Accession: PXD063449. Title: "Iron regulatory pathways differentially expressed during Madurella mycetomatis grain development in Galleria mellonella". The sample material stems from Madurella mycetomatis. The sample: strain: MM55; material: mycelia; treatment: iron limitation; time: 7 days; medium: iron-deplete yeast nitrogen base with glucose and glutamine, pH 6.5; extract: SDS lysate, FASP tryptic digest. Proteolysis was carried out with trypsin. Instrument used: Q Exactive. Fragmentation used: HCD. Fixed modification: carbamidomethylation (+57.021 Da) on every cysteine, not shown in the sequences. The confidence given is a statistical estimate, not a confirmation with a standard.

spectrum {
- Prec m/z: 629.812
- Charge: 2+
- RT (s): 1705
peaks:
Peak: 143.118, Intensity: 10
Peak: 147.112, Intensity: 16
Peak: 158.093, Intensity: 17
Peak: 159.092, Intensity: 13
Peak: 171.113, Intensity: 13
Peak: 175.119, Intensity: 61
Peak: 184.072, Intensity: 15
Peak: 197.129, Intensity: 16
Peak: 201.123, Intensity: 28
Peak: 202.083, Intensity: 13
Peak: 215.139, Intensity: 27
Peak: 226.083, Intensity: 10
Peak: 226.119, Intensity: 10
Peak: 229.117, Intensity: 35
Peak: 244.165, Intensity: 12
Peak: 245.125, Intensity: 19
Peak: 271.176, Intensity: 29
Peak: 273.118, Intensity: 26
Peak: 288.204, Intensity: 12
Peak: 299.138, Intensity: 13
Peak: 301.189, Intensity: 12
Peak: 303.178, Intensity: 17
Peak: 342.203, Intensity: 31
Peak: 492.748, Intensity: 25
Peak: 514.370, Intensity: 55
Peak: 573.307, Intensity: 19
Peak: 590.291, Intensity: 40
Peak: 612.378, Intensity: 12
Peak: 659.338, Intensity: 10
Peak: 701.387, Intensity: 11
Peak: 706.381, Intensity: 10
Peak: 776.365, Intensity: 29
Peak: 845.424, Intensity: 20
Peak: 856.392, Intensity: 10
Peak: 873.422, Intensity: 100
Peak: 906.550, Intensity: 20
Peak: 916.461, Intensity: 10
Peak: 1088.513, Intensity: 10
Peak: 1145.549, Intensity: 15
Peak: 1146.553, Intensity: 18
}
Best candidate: IGSGAPWSAEQR
Probability: 0.99
Other candidates: none
PTMs: none
Molecular formula: C54H83N17O18
Theoretical neutral mass: 1257.6102 Da
Matched intensity: 44%
Cleavages seen: 6 of 11
Organism: Madurella mycetomatis
Assigned peaks:
y1: 175.119
y2: 303.178
y5: 590.291
y6: 776.365
y7: 873.422
y10: 1088.513
b2: 171.113
y1-17: 158.093
y7-17: 856.392
a2: 143.118
internal GSG-18: 184.072
internal GSG: 202.083
internal GAP: 226.119
internal GSGA: 273.118
immonium W: 159.092